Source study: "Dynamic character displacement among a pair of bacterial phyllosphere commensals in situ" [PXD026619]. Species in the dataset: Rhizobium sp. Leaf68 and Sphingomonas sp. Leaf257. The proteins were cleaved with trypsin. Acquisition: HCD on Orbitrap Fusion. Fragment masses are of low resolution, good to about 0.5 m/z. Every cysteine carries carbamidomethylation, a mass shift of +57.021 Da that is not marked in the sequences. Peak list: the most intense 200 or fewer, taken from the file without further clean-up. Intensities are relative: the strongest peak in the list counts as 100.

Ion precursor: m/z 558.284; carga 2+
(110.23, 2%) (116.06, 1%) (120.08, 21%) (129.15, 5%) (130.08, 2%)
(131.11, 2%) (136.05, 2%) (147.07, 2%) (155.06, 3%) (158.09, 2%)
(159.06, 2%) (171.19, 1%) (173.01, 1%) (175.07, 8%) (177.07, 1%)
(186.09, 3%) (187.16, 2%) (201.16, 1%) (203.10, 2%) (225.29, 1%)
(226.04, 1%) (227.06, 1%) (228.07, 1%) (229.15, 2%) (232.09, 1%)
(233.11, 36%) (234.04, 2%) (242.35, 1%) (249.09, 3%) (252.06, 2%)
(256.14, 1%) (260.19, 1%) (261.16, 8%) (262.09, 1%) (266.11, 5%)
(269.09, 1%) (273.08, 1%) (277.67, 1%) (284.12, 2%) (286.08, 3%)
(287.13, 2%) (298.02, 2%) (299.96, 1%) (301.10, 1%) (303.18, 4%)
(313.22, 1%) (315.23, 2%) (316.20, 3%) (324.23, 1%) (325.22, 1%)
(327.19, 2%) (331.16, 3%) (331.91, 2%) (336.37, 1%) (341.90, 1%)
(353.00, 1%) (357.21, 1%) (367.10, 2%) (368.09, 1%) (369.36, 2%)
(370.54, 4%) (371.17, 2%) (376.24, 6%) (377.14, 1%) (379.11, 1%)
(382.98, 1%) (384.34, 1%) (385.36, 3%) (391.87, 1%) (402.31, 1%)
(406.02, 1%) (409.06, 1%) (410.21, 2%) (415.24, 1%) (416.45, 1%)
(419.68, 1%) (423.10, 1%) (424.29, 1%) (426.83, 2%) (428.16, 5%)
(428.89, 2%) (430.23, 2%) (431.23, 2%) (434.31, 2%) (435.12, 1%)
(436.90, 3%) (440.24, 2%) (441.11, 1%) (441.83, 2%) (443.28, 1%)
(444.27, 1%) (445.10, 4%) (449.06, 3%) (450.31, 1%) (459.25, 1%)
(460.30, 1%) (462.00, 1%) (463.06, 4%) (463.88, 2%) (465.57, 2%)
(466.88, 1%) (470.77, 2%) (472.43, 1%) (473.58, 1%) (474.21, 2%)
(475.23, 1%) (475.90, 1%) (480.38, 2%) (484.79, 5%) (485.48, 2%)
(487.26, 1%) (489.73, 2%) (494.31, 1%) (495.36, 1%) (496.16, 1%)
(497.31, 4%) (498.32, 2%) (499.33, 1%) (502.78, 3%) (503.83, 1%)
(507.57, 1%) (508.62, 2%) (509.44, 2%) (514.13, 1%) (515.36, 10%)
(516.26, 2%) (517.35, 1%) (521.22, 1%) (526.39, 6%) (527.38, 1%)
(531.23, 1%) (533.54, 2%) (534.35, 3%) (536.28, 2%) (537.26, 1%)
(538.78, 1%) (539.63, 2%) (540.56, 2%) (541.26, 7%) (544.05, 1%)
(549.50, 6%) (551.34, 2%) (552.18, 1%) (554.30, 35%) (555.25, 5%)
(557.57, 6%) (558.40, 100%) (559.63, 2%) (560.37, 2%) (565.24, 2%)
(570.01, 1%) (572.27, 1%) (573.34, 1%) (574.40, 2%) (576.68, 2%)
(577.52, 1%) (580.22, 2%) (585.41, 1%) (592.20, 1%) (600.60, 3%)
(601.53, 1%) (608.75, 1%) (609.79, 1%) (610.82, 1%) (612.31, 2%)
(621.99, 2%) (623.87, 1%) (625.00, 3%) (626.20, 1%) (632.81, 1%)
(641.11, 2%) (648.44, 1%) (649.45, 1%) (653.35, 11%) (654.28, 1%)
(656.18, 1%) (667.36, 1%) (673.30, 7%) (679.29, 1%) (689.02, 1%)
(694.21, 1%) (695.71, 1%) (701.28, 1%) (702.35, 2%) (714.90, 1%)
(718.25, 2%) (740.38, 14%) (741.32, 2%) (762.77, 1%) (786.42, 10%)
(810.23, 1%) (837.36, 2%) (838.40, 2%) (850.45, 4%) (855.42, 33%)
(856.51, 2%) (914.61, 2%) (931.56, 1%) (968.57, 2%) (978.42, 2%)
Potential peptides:
- FLDSVGGHQR (prob. 99%)
Elemental formula: C48H74N16O15
Monoisotopic mass: 1114.5520 Da
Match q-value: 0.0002
Protein match: Sugar phosphate isomerase/epimerase (HKX05_17490, A0A7Y7UQ42)
Residues: 205-214
Neutral mass: 1114.553 Da
Matched peaks: 175.07 [y1]; 233.11 [a2]; 261.16 [b2]; 303.18 [y2]; 376.24 [b3]; 377.14 [b3 isotope]; 428.16 [y8++]; 440.24 [y3]; 441.11 [y3 isotope]; 445.10 [b4-H2O]; 484.79 [y9++]; 497.31 [y4]; 498.32 [y4 isotope]; 549.50 [precursor-H2O++]; 554.30 [y5]; 555.25 [y5 isotope]; 653.35 [y6]; 654.28 [y6 isotope]; 740.38 [y7]; 741.32 [y7 isotope]; 855.42 [y8]; 856.51 [y8 isotope]